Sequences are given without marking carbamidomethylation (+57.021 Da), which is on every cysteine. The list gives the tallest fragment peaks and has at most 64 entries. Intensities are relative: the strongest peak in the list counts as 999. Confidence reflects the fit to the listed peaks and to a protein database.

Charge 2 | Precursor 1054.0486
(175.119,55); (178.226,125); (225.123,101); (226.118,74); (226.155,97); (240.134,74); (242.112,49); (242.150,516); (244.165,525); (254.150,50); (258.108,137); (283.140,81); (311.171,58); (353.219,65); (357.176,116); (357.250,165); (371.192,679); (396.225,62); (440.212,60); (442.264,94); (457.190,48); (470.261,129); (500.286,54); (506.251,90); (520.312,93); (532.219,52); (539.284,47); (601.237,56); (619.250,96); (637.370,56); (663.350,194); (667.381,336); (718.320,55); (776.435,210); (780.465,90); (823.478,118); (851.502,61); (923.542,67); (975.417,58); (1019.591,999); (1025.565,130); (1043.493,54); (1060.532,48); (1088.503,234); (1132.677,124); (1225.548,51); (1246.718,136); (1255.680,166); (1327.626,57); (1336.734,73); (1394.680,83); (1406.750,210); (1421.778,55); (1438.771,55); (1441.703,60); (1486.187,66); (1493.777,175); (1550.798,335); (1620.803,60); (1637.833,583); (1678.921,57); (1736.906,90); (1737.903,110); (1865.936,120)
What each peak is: y2 244.165; y3 357.250; y4 520.312; y5 667.381; y6 780.465; y7 851.502; y9 1019.591; y10 1132.677; y11 1246.718; y12 1406.750; y13 1493.777; y14 1550.798; y15 1637.833; y16 1736.906; y17 1865.936; b2 242.150; b3 371.192; b4 470.261; b9 975.417; b10 1088.503; b13 1327.626; y2-H2O 226.155; y15-NH3 1620.803; b2-NH3 225.123; b5-H2O 539.284; a4 442.264; int. PAA 240.134; int. QE 258.108; int. LPAA 353.219; int. QEV 357.176; int. NLPA 396.225; int. PAAIF 500.286; int. PAAIFY 663.350; y16 iso1 1737.903
Putative peptide: IQEVSGSCNLPAAIFYLPK
Certainty: secure
Mods: only the fixed ones | Calculated mass: 2106.0820 Da | Precursor mass error: +0.3 ppm | Bond coverage: 15 of 18 | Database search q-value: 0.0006 | Taxon: Homo sapiens | Measured neutral mass: 2106.083 Da | Stretches of unproven order: I1-Q2, P11-A12, P18-K19

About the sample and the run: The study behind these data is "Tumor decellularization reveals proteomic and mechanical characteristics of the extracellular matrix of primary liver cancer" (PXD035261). This one is from Homo sapiens. Proteolysis was carried out with trypsin. Instrument: Orbitrap Fusion Lumos; fragmentation: HCD.